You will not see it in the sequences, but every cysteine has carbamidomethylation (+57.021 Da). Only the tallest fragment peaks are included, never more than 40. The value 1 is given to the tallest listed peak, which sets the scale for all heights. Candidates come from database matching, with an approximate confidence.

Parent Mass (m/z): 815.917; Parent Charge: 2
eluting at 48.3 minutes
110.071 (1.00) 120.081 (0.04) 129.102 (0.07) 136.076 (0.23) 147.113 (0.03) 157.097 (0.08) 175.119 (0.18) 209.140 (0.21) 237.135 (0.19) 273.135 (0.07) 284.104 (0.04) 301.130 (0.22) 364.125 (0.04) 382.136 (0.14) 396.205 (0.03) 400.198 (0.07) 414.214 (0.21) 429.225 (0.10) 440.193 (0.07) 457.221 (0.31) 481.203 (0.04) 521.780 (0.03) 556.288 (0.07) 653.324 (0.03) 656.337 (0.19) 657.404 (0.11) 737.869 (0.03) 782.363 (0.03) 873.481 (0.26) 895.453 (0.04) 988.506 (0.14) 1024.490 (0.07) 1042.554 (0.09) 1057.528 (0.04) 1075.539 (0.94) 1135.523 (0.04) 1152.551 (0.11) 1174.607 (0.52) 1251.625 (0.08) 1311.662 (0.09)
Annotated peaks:
| m/z | ion |
|---|---|
| 110.071 | imm H |
| 129.102 | a(1) |
| 136.076 | imm Y |
| 157.097 | b(1) |
| 175.119 | y(1) |
| 209.140 | int HV-CO |
| 237.135 | int HV |
| 273.135 | int YH-CO |
| 301.130 | int YH |
| 400.198 | int YHV |
| 429.225 | a(3) |
| 457.221 | b(3) |
| 556.288 | b(4) |
| 656.337 | y(12)^2+ |
| 657.404 | y(6) |
| 737.869 | y(13)^2+ |
| 873.481 | y(8) |
| 988.506 | y(9) |
| 1057.528 | y(10)-H2O |
| 1075.539 | y(10) |
| 1174.607 | y(11) |
| 1311.662 | y(12) |
Match: [Carbamyl]-LYHVSDSEGNLVVR
Match probability: 0.99
Modifications: carbamylation on the N-terminus | Molecular formula: C70H111N21O24 | Theoretical neutral mass: 1629.8111 Da | From protein: Villin-1 (VIL1, P09327) | Position in protein: 255-268 | Protein's organism: Homo sapiens | Measured neutral mass: 1629.819 Da

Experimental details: The sample derives from Homo sapiens. The digest was prepared with trypsin. Peptide fragmentation: HCD.